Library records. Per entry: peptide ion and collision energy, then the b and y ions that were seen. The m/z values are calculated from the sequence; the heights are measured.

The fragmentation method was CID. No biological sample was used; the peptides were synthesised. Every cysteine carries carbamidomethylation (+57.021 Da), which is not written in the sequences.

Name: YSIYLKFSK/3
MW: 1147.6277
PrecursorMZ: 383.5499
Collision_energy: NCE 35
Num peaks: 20
147.113 2 y1
191.110 2 y3^2+
234.145 3 y2
251.103 8 b2
255.158 5 y4^2+
311.700 4 y5^2+
364.187 2 b3
381.213 1 y3
384.718 1 b6^2+
393.231 10 y6^2+
449.773 61 y7^2+
458.252 1 b7^2+
493.289 100 y8^2+
501.768 3 b8^2+
509.308 4 y4
527.250 1 b4
622.392 2 y5
640.334 1 b5
768.429 1 b6
785.456 3 y6

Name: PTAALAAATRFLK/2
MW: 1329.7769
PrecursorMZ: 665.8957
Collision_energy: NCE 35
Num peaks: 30
199.108 2 b2
260.197 4 y2
270.145 10 b3
341.182 23 b4
368.229 1 y6^2+
407.265 9 y3
439.266 2 y8^2+
454.266 27 b5
462.767 43 b10^2+
495.808 4 y9^2+
525.303 19 b6
531.327 5 y10^2+
536.301 30 b11^2+
563.366 12 y4
566.846 27 y11^2+
592.843 5 b12^2+
596.340 14 b7
617.369 11 y12^2+
667.377 1 b8
735.451 47 y6
768.425 2 b9
806.488 78 y7
877.525 100 y8
924.526 20 b10
990.609 34 y9
1061.647 13 y10
1071.595 21 b11
1132.684 9 y11
1184.679 38 b12
1233.731 2 y12

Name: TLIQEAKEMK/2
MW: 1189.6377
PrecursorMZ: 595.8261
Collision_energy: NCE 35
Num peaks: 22
215.139 15 b2
278.153 21 y2
328.223 7 b3
368.189 1 y6^2+
407.196 7 y3
432.218 8 y7^2+
456.282 4 b4
457.253 11 b8^2+
488.760 100 y8^2+
522.773 30 b9^2+
535.291 6 y4
545.302 9 y9^2+
585.324 8 b5
606.328 9 y5
656.361 5 b6
735.371 26 y6
784.456 6 b7
863.429 46 y7
913.499 40 b8
976.513 53 y8
1044.539 19 b9
1089.597 1 y9